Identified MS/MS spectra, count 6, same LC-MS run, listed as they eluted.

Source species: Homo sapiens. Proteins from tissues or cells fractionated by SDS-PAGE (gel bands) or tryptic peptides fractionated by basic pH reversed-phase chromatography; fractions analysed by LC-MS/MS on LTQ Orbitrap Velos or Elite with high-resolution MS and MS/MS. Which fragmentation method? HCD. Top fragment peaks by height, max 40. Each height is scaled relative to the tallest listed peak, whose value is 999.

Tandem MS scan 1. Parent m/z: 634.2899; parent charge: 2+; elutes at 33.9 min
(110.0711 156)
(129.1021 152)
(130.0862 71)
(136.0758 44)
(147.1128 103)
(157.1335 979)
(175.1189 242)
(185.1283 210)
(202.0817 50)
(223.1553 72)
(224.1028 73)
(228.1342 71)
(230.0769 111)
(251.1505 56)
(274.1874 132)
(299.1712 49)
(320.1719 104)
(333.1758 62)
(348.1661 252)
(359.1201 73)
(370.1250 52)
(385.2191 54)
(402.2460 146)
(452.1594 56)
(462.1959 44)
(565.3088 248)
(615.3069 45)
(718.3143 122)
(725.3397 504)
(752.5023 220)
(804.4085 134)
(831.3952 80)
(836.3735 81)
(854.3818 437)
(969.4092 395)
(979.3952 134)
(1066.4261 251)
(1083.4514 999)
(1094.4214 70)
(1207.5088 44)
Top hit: AINDEC(+57.02)YQVR
Confidence in the match: firm, 99%
From protein: Sister chromatid cohesion protein PDS5 homolog B (PDS5B, Q9NTI5)
Peak identities: imm(Y) (136.0758); a2 (157.1335); y1 (175.1189); b2 (185.1283); ND-CO internal (202.0817); IN internal (228.1342); ND internal (230.0769); y2 (274.1874); b3 (299.1712); NDE internal (359.1201); y3-NH3 (385.2191); y3 (402.2460); C(+57.02)YQ internal (452.1594); y4 (565.3088); y5 (725.3397); y6-H2O (836.3735); y6 (854.3818); y7 (969.4092); y8-NH3 (1066.4261); y8 (1083.4514)

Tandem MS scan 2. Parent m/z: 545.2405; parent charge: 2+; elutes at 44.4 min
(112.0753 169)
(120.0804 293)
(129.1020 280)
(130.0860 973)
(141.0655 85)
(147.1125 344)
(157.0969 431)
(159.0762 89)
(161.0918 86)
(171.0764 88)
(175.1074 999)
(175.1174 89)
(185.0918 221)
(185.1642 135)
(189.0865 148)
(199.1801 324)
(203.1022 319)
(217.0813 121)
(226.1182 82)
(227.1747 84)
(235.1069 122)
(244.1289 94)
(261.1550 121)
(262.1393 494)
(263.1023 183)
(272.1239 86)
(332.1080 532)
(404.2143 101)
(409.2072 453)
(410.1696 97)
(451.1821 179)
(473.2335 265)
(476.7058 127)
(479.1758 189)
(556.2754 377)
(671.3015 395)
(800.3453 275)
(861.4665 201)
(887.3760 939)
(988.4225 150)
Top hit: TTSEDFFDK
Confidence in the match: firm, 99%
From protein: Vacuolar protein sorting-associated protein 33A (VPS33A, Q96AX1)
Peak identities: imm(F) (120.0804); y1-H2O (129.1020); y1-NH3 (130.0860); y1 (147.1125); TS-CO internal (161.0918); TS-H2O internal (171.0764); a2 (175.1074); b2-H2O (185.0918); TS internal (189.0865); b2 (203.1022); SE internal (217.0813); DF-CO internal (235.1069); y2-H2O (244.1289); y2 (262.1393); DF internal (263.1023); b3-H2O (272.1239); SED internal (332.1080); y3 (409.2072); DFF internal (410.1696); SEDF internal (479.1758); y4 (556.2754); y5 (671.3015); y6 (800.3453); y7 (887.3760); y8 (988.4225)

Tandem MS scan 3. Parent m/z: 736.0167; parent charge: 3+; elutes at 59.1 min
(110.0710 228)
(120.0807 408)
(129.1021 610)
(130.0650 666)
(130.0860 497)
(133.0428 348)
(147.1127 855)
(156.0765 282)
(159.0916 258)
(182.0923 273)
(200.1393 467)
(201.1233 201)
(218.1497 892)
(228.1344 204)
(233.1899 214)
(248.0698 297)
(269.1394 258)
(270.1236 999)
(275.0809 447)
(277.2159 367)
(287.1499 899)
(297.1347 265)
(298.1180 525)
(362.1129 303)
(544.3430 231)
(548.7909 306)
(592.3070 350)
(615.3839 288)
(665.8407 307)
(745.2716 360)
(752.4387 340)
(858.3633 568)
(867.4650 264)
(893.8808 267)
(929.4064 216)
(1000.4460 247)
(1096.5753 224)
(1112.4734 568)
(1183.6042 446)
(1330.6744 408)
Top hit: QWSSC(+57.02)NIFSTQDHAAAAIAK
Confidence in the match: good, 90%
From protein: Adenosylhomocysteinase (AHCY, P23526)
Peak identities: imm(H) (110.0710); imm(F) (120.0807); y1-H2O (129.1021); y1-NH3 (130.0860); imm(C(cam)) (133.0428); y1 (147.1127); imm(W) (159.0916); y2-H2O (200.1393); y2-NH3 (201.1233); y2 (218.1497); NI internal (228.1344); SC(+57.02) internal (248.0698); C(+57.02)N internal (275.0809); a2 (287.1499); b2-H2O (297.1347); b2-NH3 (298.1180); SC(+57.02)N internal (362.1129); y6 (544.3430); y11++ (548.7909); y12++ (592.3070); y7 (615.3839); y13++ (665.8407); b6-H2O (745.2716); y8 (752.4387); b7-H2O (858.3633); y9 (867.4650); b16-H2O++ (893.8808); b17-H2O++ (929.4064); y11 (1096.5753); y12 (1183.6042); y13 (1330.6744)

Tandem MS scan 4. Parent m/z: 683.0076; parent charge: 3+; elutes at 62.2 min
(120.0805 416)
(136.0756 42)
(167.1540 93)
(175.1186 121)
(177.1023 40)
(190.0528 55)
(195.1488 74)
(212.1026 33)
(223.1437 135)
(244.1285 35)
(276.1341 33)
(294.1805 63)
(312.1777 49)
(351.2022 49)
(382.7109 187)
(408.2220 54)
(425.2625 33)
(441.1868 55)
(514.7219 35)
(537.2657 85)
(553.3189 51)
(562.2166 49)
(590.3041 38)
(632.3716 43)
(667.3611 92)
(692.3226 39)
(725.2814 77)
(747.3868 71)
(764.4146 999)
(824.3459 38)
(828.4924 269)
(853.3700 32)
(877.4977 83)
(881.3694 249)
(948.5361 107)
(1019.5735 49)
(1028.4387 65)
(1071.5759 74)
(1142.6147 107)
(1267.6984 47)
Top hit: (+42.01)-M(+15.99)DKEYVGFAALPNQLHR
Confidence in the match: firm, 99%
From protein: Septin-1 (SEPTIN1, Q8WYJ6)
Peak identities: imm(F) (120.0805); imm(Y) (136.0756); y1 (175.1186); b1 (190.0528); PN internal (212.1026); DK internal (244.1285); GFA internal (276.1341); y2 (312.1777); y6++ (382.7109); y3 (425.2625); b7++ (441.1868); b8++ (514.7219); y4 (553.3189); b4 (562.2166); PNQLH internal (590.3041); y5 (667.3611); b5 (725.2814); y6-NH3 (747.3868); y6 (764.4146); b6 (824.3459); a7 (853.3700); y7 (877.4977); b7 (881.3694); y8 (948.5361); y9 (1019.5735); b8 (1028.4387)

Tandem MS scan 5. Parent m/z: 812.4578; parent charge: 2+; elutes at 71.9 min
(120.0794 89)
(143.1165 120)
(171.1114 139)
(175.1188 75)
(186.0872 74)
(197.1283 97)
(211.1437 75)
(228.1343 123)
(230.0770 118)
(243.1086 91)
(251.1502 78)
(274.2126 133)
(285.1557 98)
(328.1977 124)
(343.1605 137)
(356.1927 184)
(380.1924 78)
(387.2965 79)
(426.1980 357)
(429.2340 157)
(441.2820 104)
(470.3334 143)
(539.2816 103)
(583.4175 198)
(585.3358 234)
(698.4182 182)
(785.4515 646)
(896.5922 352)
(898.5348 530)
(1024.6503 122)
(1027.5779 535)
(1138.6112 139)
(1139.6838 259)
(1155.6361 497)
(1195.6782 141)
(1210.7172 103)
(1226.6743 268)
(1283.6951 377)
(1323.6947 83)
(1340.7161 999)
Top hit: LGIGGAQELSLRPLEA
Confidence in the match: firm, 99%
From protein: Phostensin (PPP1R18, Q6NYC8)
Peak identities: a2 (143.1165); b2 (171.1114); GGA internal (186.0872); PL internal (211.1437); GIG internal (228.1343); GIGG internal (285.1557); y4 (429.2340); y5 (585.3358); y6 (698.4182); y7 (785.4515); y8 (898.5348); y9 (1027.5779); y10-NH3 (1138.6112); y10 (1155.6361); b12 (1195.6782); y11 (1226.6743); y12 (1283.6951); y13-NH3 (1323.6947); y13 (1340.7161)

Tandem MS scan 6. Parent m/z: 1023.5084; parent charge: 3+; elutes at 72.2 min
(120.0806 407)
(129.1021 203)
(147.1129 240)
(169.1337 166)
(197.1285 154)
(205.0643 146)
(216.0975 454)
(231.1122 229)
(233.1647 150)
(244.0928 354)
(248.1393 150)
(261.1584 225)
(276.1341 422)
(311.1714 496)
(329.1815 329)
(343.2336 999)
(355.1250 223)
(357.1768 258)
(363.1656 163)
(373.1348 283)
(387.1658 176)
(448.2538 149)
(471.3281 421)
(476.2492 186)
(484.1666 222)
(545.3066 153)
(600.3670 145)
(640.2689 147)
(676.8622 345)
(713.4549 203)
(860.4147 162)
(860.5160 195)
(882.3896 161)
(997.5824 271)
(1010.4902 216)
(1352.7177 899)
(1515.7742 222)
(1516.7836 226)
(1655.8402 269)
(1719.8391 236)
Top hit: LSQFQENELFLGM(+15.99)YPEEHFIEKPVK
Confidence in the match: firm, 99%
From protein: Polyunsaturated fatty acid 5-lipoxygenase (ALOX5, P09917)
Peak identities: imm(F) (120.0806); y1-H2O (129.1021); y1 (147.1129); PV-CO internal (169.1337); PV internal (197.1285); GM(+15.99) internal (205.0643); SQ internal (216.0975); LF-CO internal (233.1647); EN internal (244.0928); QF-CO internal (248.1393); LF internal (261.1584); QF internal (276.1341); b3-H2O (311.1714); b3 (329.1815); y3 (343.2336); ENE-H2O internal (355.1250); NEL internal (357.1768); SQF internal (363.1656); ENE internal (373.1348); a4 (448.2538); y4 (471.3281); b4 (476.2492); y5 (600.3670); PEEHF internal (640.2689); y11++ (676.8622); y6 (713.4549); y14++ (860.4147); y7 (860.5160); y8 (997.5824); y11 (1352.7177); y12 (1515.7742); y12 isotope (1516.7836); y14-CH4SO (1655.8402); y14 (1719.8391)